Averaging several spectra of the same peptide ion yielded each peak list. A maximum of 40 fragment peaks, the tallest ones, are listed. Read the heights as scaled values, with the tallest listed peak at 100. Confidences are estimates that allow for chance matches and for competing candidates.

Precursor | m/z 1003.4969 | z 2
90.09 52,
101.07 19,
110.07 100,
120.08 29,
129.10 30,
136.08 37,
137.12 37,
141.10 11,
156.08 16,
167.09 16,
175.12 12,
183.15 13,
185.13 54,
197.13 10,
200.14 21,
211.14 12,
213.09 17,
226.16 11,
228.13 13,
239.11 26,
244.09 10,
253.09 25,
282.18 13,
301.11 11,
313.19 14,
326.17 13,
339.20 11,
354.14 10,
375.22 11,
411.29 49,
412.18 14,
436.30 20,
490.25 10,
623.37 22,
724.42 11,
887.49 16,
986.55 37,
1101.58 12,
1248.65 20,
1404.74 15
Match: K[Deamidated]THN[Deamidated]Q[Deamidated]GVFDVYTPDILR
Est. probability: 60%
Could also be: anything else (40%)
Labelled peaks:
mz,ion
110.07,imm. H
136.08,imm. Y
120.08,imm. F
326.17,int(PDI)
175.12,y1
354.14,int(THN[Deamidated])

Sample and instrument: The origin of the sample is Escherichia coli. Tandem mass spectra were obtained by HCD.